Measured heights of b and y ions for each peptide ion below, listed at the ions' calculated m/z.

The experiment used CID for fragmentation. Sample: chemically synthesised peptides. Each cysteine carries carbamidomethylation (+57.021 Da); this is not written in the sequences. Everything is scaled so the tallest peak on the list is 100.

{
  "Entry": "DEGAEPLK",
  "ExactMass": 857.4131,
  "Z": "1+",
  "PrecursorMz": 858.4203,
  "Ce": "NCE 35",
  "mz_array": [260.197,302.098,357.250,373.135,486.292,502.178,557.329,599.231,614.351,712.315,743.393],
  "intensity_array": [1,4,100,3,9,8,4,4,63,22,100],
  "ann": ["y2","b3","y3","b4","y4","b5","y5","b6","y6","b7","y7"]
}

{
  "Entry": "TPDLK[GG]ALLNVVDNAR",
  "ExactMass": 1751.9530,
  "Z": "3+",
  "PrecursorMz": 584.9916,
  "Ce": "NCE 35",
  "mz_array": [199.108,246.156,287.651,314.135,337.185,360.199,394.206,427.219,450.749,475.226,483.785,507.291,540.806,542.809,574.294,590.340,639.874,663.878,669.357,673.363,697.388,720.420,740.394,754.409,777.934,787.406,789.928,826.460,853.478,900.490,966.562,1080.605],
  "intensity_array": [2,1,2,3,2,7,4,9,6,48,15,2,11,3,100,12,6,5,7,22,4,3,5,3,5,25,2,1,10,3,10,2],
  "ann": ["b2","y2","y5 2+","b3","y6 2+","y3","y7 2+","b4","y8 2+","y4","b8 2+","y9 2+","b9 2+","y10 2+","y5","b10 2+","b11 2+","y11 2+","b5","y6","b12 2+","y12 2+","b6","b13 2+","y13 2+","y7","b14 2+","y14 2+","b7","y8","b8","b9"]
}

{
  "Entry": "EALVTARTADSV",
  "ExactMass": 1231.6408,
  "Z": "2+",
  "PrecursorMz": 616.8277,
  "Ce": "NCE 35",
  "mz_array": [201.087,205.118,314.171,320.145,391.182,413.239,457.259,460.246,492.230,514.287,516.788,558.288,585.324,648.331,719.368,741.425,820.416,842.473,913.510,919.484,1028.537,1032.568,1115.569],
  "intensity_array": [6,7,16,7,2,18,1,4,10,10,17,38,7,19,32,12,100,6,30,31,18,7,2],
  "ann": ["b2","y2","b3","y3","y4","b4","b9 2+","y9 2+","y5","b5","y10 2+","b11 2+","b6","y6","y7","b7","y8","b8","b9","y9","b10","y10","b11"]
}

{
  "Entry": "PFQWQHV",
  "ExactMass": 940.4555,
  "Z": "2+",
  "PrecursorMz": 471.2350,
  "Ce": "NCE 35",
  "mz_array": [245.128,255.145,349.174,373.187,383.204,412.696,422.709,559.266,569.283,687.325,697.342,824.384,844.410],
  "intensity_array": [46,31,3,45,7,100,7,8,53,20,77,7,29],
  "ann": ["b2","y2","y5 2+","b3","y3","b6 2+","y6 2+","b4","y4","b5","y5","b6","y6"]
}

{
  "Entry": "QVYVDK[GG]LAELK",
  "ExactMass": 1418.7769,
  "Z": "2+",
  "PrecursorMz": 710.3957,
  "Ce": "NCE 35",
  "mz_array": [228.134,260.197,389.239,391.198,408.253,460.277,465.766,490.266,515.301,573.361,580.801,596.832,605.293,637.343,646.366,815.499,847.431,930.525,960.515,1029.594,1031.552,1160.595,1192.657,1273.679,1291.726],
  "intensity_array": [5,39,32,8,2,47,3,4,35,40,1,81,7,2,5,69,3,100,6,29,9,10,55,9,2],
  "ann": ["b2","y2","y3","b3","y6 2+","y4","y7 2+","b4","y8 2+","y5","b9 2+","y9 2+","b5","b10 2+","y10 2+","y6","b6","y7","b7","y8","b8","b9","y9","b10","y10"]
}

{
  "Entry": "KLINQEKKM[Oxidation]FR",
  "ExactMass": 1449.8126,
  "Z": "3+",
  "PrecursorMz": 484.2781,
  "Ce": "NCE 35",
  "mz_array": [175.119,242.186,299.163,322.187,355.270,363.210,427.731,469.223,491.761,548.782,565.324,597.318,605.324,638.858,661.866,725.413,726.414,854.509],
  "intensity_array": [2,2,5,2,3,29,2,14,2,15,1,20,69,1,100,3,8,3],
  "ann": ["y1","b2","y4 2+","y2","b3","y5 2+","y6 2+","y3","y7 2+","y8 2+","b9 2+","y4","y9 2+","b10 2+","y10 2+","y5","b6","b7"]
}

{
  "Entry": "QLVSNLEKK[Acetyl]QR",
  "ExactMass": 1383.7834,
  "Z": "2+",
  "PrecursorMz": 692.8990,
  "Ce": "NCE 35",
  "mz_array": [242.150,303.178,341.218,365.714,422.256,428.250,456.761,473.283,479.277,522.793,542.293,572.328,601.378,605.843,628.870,655.377,730.421,784.420,843.505,912.515,957.548,1044.580,1082.620,1143.648,1210.679,1256.732],
  "intensity_array": [16,20,28,1,4,4,11,68,12,49,8,91,80,13,68,19,60,11,33,13,35,100,6,37,12,7],
  "ann": ["b2","y2","b3","y5 2+","y6 2+","b4","b8 2+","y3","y7 2+","y8 2+","b5","y9 2+","y4","b10 2+","y10 2+","b6","y5","b7","y6","b8","y7","y8","b9","y9","b10","y10"]
}

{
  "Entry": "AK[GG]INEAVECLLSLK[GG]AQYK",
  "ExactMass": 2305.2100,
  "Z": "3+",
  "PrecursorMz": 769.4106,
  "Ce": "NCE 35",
  "mz_array": [271.158,310.176,314.182,371.198,376.208,420.732,427.266,432.751,438.235,476.267,485.254,509.272,532.809,541.309,565.269,589.351,621.811,669.366,670.352,678.353,721.869,733.887,741.389,751.410,778.411,783.421,818.940,840.457,864.494,883.461,899.480,934.999,940.483,951.526,969.500,997.025,999.028,1064.610,1080.560,1118.094,1129.531,1177.694,1242.615,1337.725,1355.699,1442.731,1466.767,1555.815],
  "intensity_array": [8,16,16,2,3,10,19,4,11,12,4,57,12,8,12,5,12,19,15,13,11,19,32,100,2,8,15,26,37,13,26,19,47,90,14,64,16,35,30,2,12,9,17,7,13,4,4,6],
  "ann": ["b4 2+","y2","b2","b6 2+","y5 2+","b7 2+","b3","y6 2+","y3","y7 2+","b8 2+","y4","y8 2+","b4","b9 2+","y9 2+","b10 2+","y10 2+","b5","b11 2+","b12 2+","y11 2+","b6","y5","b13 2+","y12 2+","y13 2+","b7","y6","y14 2+","b14 2+","b15 2+","y15 2+","y7","b8","y16 2+","b16 2+","y8","b17 2+","y17 2+","b9","y9","b10","y10","b11","b12","y11","b13"]
}

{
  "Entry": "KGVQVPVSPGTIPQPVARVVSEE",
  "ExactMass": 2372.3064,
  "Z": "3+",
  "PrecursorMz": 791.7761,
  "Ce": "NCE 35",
  "mz_array": [364.135,413.251,463.203,493.269,512.319,525.801,562.272,582.343,605.825,609.372,630.869,662.367,694.898,708.440,718.373,741.402,743.425,795.472,828.478,833.444,888.479,906.528,931.505,949.547,956.062,981.039,985.531,1005.597,1049.113,1050.594,1113.590,1123.113,1163.678,1210.643,1388.790],
  "intensity_array": [9,1,3,5,16,3,3,14,100,1,3,7,7,7,24,1,7,4,5,13,1,6,21,7,16,3,25,100,9,9,14,4,41,35,2],
  "ann": ["y3","b4","y4","y9 2+","b5","b11 2+","y5","b12 2+","y11 2+","b6","b13 2+","y12 2+","b14 2+","b7","y6","y14 2+","b15 2+","b8","b17 2+","y16 2+","y8","b18 2+","y18 2+","b10","b19 2+","y19 2+","y9","b20 2+","b21 2+","b11","y10","y22 2+","b12","y11","b14"]
}

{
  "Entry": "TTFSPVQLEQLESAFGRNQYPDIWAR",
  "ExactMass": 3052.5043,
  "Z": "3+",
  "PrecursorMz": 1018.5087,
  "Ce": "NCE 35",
  "mz_array": [437.203,545.319,633.324,660.346,688.347,757.399,761.881,797.400,840.916,874.467,905.437,920.462,946.481,961.979,1003.509,1026.008,1048.521,1067.532,1090.530,1131.568,1147.072,1149.063,1211.101,1244.652,1255.103,1260.635,1309.161,1311.645,1352.677,1426.212,1678.832],
  "intensity_array": [3,6,2,1,6,8,6,3,6,11,6,3,2,5,3,2,2,2,21,3,16,3,21,1,2,6,100,6,43,34,1],
  "ann": ["b4","y4","b6","y5","y11 2+","y6","y12 2+","y13 2+","y14 2+","b8","y15 2+","y7","b17 2+","y16 2+","b9","y17 2+","y8","b19 2+","y18 2+","b10","y19 2+","b20 2+","y20 2+","b11","b22 2+","y21 2+","y22 2+","b23 2+","y23 2+","y24 2+","b15"]
}

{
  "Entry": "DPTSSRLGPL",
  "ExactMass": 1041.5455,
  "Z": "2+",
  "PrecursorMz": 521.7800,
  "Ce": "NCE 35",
  "mz_array": [213.087,229.155,278.184,286.176,314.135,365.216,399.260,401.167,407.706,415.740,456.233,464.267,488.199,555.361,642.393,644.300,729.425,757.384,814.405,830.473,911.458],
  "intensity_array": [21,54,3,33,31,18,44,21,41,67,69,69,18,21,79,46,100,41,79,51,10],
  "ann": ["b2","y2","y5 2+","y3","b3","y7 2+","y4","b4","b8 2+","y8 2+","b9 2+","y9 2+","b5","y5","y6","b6","y7","b7","b8","y8","b9"]
}